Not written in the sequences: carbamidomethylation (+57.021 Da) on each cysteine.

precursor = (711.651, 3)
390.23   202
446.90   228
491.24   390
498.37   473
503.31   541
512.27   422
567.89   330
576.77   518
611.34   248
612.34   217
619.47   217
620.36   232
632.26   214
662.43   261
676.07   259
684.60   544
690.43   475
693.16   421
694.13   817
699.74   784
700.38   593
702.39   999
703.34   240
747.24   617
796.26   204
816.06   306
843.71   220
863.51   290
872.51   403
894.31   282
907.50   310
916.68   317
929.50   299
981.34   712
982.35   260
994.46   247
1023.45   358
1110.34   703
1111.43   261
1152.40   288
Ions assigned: y3 at 390.23 | y4 at 503.31 | y5 at 632.26 | y6 at 747.24 | y7 at 894.31 | y8 at 981.34 | y8^2+ at 491.24 | y9 at 1110.34 | y15^2+ at 916.68 | b9 at 1023.45 | b9^2+ at 512.27 | b10 at 1152.40 | b10^2+ at 576.77 | b11^2+ at 620.36 | b12^2+ at 694.13 | b14^2+ at 816.06 | b15^2+ at 872.51 | b16^2+ at 929.50 | b15-H2O^2+ at 863.51 | b11-H2O^2+ or y15^3+ at 611.34 | y8 13C at 982.35 | y9 13C at 1111.43
Best hit: DSVQQHNTLESM[Oxidation]DELNEK
P(correct): 99%
Modified residues: oxidation on M12
Elemental formula: C85H137N25O37S
Explained intensity: 55%
Observed mass: 2131.931 Da

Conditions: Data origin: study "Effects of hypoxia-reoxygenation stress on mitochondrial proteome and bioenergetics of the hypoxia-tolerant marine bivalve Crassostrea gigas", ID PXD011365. Sample origin: Magallana gigas. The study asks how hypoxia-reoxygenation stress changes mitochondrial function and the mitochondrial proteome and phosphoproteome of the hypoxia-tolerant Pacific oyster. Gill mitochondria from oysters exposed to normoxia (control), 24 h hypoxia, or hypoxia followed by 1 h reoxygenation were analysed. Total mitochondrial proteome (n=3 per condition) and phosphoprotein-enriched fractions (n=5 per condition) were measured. Conditions of this sample: material: gill mitochondria; extract: phosphoprotein-enriched mitochondrial proteins. The enzyme used for digestion was trypsin. Fragment masses are of low resolution, good to about 0.5 m/z.